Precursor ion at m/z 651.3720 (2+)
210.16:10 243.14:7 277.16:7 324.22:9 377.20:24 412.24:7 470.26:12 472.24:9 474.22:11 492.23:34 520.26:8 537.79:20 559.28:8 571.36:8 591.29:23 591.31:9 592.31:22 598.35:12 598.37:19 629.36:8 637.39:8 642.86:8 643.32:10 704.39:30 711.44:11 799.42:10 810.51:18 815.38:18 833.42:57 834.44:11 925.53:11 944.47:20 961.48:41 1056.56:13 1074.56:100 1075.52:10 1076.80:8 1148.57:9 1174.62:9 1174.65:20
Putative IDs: {"KVIQELVDTEK": "99%"}
Mods: none; Molecular formula: C57H100N14O20; Calculated mass: 1300.7238 Da; Matched intensity: 68%; Backbone bonds with an ion: 7 of 10; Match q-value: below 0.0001; Protein match: Rho guanine nucleotide exchange factor TIAM2 (TIAM2, Q8IVF5); Residues: 1102-1112; Species: Homo sapiens; Observed mass: 1300.729 Da; Order not fixed by the main ion series: K1-V2, T9-K11
Ions assigned:
210.16 10 b2-H2O
243.14 7 internal-EL
277.16 7 ?
324.22 9 ?
377.20 24 y3
412.24 7 ?
470.26 12 internal-VIQE
472.24 9 y8-H2O^2
474.22 11 y4-H2O
492.23 34 y4
520.26 8 ?
537.79 20 y9^2
559.28 8 ?
571.36 8 ?
591.29 23 y5
591.31 9 ?
592.31 22 ?
598.35 12 b5
598.37 19 ?
629.36 8 ?
637.39 8 ?
642.86 8 precursor-NH3^2
643.32 10 ?
704.39 30 y6
711.44 11 b6
799.42 10 ?
810.51 18 b7
815.38 18 ?
833.42 57 y7
834.44 11 ?
925.53 11 b8
944.47 20 y8-NH3
961.48 41 y8
1056.56 13 y9-H2O
1074.56 100 y9
1075.52 10 ?
1076.80 8 ?
1148.57 9 ?
1174.62 9 ?
1174.65 20 ?

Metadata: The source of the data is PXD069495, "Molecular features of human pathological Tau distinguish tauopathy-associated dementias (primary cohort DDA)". The sample under study is from Homo sapiens. The sample: material: cerebral cortex; clinical group: Alzheimer disease; extract: sarkosyl-insoluble fraction. Digest: trypsin. Note that the instrument was timsTOF Pro.